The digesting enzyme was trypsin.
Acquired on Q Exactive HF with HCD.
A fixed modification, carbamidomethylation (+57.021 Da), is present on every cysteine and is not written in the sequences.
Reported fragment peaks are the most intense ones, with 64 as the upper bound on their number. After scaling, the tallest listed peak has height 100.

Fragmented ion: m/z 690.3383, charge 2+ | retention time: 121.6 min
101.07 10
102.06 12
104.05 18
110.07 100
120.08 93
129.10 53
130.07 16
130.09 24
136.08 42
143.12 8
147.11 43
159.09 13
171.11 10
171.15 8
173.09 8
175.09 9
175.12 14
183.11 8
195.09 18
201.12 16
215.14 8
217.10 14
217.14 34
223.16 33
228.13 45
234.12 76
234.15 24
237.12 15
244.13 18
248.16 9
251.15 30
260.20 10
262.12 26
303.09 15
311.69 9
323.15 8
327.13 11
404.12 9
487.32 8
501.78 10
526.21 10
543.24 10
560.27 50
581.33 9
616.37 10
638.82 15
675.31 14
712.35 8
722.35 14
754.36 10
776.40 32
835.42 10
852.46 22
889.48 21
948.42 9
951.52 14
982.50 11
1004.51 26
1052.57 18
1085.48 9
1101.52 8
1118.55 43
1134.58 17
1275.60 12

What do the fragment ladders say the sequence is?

From precursor m/z 690.3383 and charge 2+, the neutral mass comes to 1378.662 Da.

The y ladder begins at 19.018 (water plus a proton) and is read from the C-terminus:
y1 147.11: +128.09 = K
y2 260.20: +113.09 = L/I
y4 487.32: +227.12 = a mass that would fit A + R, or L/I + N, or Q + V
y5 616.37: +129.05 = E
y6 776.40: +160.03 = C(+57.02)
y7 889.48: +113.08 = L/I
y8 1004.51: +115.03 = D
y9 1118.55: +114.04 = N
Step from the last y ion to MH+: 261.12 = a mass that would fit F + N

What the steps support is (261.12 Da)NDLCE(227.12 Da)LK; they leave the rest open. L stands for leucine or isoleucine, which have the same mass.

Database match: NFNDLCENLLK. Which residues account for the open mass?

Gap 261.12 -> NF (261.111)
Gap 227.12 -> NL (227.127)
Calculated mass 1378.655 Da; observed 1378.662 Da.

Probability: 0.99
What each peak is: imm F 120.08, a(2) 234.12, y(1)-H2O 129.10, y(9) 1118.55, y(1) 147.11, y(6) 776.40, b(2) 262.12, y(8) 1004.51, y(1)-NH3 130.09, y(7) 889.48, imm E 102.06, y(2) 260.20, y(5) 616.37, int(CEN) 404.12, y(4) 487.32, y(9)-NH3 1101.52